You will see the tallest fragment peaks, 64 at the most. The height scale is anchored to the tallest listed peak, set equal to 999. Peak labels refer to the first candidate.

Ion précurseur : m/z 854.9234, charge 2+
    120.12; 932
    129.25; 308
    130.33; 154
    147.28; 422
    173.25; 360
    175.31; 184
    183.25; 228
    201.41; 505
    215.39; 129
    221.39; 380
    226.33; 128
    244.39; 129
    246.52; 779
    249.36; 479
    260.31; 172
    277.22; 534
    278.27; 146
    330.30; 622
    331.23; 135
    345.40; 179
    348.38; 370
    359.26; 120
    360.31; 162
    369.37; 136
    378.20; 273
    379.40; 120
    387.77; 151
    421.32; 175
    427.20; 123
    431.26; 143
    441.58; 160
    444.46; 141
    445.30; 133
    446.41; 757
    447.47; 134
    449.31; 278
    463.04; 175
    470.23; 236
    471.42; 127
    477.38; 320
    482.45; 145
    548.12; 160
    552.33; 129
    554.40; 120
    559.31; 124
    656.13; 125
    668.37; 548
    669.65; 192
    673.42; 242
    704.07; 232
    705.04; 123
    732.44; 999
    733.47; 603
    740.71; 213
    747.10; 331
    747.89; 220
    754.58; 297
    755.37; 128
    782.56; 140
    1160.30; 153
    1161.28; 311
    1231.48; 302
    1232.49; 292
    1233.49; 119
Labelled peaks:
147.28 → y1
246.52 → y2
345.40 → y3
446.41 → y4
559.31 → y5
673.42 → y6
1231.48 → y11
754.58 → y13^2
201.41 → b2
348.38 → b3
477.38 → b4
129.25 → y1-18
183.25 → b2-18
330.30 → b3-18
173.25 → a2
449.31 → a4
120.12 → Imm-F
447.47 → y4 iso1
1232.49 → y11 iso1
Likeliest peptide: VTFEADENENITVVK selected as M+1
Posterior probability: 0.70
Other possibilities: VTFEADEN(+0.98)ENITVVK [0.15]
Deamidation and a 13C precursor both add about 1 Da.

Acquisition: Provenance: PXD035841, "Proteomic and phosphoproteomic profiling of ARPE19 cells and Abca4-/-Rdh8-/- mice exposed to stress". The study's record names Homo sapiens and Mus musculus. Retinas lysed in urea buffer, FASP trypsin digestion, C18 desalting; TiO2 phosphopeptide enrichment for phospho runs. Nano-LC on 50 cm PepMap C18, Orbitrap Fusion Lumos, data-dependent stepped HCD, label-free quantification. Experimental condition: genotype: Abca4-/-Rdh8-/- double knockout; material: retina. The peptides come from proteins digested with trypsin. Instrument and fragmentation method: Orbitrap Fusion Lumos, HCD. Fragment masses are of low resolution, good to about 0.5 m/z.